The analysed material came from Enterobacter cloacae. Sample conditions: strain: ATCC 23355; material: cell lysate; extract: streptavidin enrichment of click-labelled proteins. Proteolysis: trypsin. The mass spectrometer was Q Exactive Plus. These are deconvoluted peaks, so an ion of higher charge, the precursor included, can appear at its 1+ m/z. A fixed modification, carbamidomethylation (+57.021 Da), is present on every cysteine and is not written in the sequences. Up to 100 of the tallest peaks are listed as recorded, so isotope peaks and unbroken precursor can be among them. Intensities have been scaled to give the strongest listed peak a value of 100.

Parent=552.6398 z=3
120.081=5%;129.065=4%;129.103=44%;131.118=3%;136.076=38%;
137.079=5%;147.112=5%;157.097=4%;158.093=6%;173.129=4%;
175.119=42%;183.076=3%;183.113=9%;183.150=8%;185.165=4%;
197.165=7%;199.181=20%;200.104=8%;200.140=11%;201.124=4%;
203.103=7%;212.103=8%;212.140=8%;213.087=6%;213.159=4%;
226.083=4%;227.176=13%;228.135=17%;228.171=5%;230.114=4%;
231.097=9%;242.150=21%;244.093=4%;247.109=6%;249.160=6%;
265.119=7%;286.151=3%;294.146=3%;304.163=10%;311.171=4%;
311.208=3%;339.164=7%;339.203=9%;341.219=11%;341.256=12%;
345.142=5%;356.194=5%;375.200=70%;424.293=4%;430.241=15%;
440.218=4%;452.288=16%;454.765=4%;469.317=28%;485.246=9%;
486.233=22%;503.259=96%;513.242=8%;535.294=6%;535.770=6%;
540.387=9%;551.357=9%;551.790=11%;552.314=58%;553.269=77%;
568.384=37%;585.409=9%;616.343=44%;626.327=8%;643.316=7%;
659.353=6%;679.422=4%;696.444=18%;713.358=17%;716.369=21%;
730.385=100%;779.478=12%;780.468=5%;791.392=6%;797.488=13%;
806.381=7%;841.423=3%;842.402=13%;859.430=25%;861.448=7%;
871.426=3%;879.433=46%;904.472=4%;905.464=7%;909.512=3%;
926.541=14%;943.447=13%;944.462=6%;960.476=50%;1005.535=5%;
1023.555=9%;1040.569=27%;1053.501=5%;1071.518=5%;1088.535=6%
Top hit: KVLQVQTENLQAER [0.99]
Chemical formula: C70H122N22O24
Theoretical neutral mass: 1654.9002 Da
Matched intensity: 61%
Protein match: Serine--tRNA ligase (serS, A0A7H8UIK7)
Residues: 38-51
Fragment annotation: 158.093 = y(1)-NH3, 175.119 = y(1), 185.165 = int VL-CO, 200.104 = int QA, 200.140 = int QV-CO, 203.103 = int TE-CO, 212.103 = int QT-H2O, 213.087 = int TE-H2O, 213.159 = int VL, 226.083 = int EN-H2O, 228.135 = int QV, 228.171 = b(2), 230.114 = int QT, 231.097 = int TE, 242.150 = int LQ, 244.093 = int EN, 286.151 = y(2)-H2O, 304.163 = y(2), 341.219 = int VLQ, 341.256 = b(3), 345.142 = int TEN, 356.194 = int QVQ, 375.200 = y(3), 452.288 = b(4)-NH3, 454.765 = b(8)-H2O 2+, 469.317 = b(4), 485.246 = y(4)-H2O, 486.233 = y(4)-NH3, 503.259 = y(4), 535.770 = y(9)-H2O 2+, 540.387 = a(5), 568.384 = b(5), 616.343 = y(5), 679.422 = b(6)-NH3, 696.444 = b(6), 713.358 = y(6)-NH3, 730.385 = y(6), 779.478 = b(7)-H2O, 780.468 = b(7)-NH3, 797.488 = b(7), 841.423 = y(7)-H2O, 842.402 = y(7)-NH3, 859.430 = y(7), 909.512 = b(8)-NH3, 926.541 = b(8), 943.447 = y(8)-NH3, 960.476 = y(8), 1023.555 = b(9)-NH3, 1040.569 = b(9), 1071.518 = y(9)-NH3, 1088.535 = y(9)